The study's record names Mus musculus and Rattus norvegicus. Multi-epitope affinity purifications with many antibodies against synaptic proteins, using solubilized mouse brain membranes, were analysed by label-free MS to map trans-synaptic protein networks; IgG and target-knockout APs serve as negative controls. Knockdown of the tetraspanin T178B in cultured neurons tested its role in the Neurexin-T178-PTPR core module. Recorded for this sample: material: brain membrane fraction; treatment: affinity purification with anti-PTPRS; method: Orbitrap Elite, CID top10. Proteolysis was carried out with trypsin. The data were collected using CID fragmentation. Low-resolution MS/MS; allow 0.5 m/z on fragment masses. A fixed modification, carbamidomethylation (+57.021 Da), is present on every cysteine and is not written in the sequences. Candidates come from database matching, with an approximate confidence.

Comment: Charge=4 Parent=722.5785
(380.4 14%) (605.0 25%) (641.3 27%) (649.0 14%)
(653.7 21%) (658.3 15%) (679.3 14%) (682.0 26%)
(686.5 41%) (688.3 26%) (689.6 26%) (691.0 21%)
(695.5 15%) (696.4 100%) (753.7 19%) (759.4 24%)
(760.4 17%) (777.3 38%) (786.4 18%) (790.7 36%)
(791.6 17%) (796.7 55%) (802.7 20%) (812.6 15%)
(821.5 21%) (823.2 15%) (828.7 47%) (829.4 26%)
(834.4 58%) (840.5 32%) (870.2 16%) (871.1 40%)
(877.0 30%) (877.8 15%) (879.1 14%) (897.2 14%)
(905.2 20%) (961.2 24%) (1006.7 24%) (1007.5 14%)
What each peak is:
| m/z | ion |
|---|---|
| 777.3 | y8 |
| 821.5 | y15^2+ |
| 879.1 | y16^2+ +D |
| 840.5 | y23^3+ |
| 786.4 | b8 |
| 1006.7 | b18^2+ |
| 688.3 | y7-H2O or b13^2+ |
| 759.4 | y8-H2O or y21^3+ |
Best match: GALQIESSEESDQGKYECVATNSAGTR
Assignment confidence: very likely, 90%
Theoretical neutral mass: 2886.2938 Da; Mass error: -3.1 ppm; Bond coverage: 6 of 26; Order not fixed by the main ion series: G1-Q4, I5-S8, E9-S11, Q13-C18, A20-R27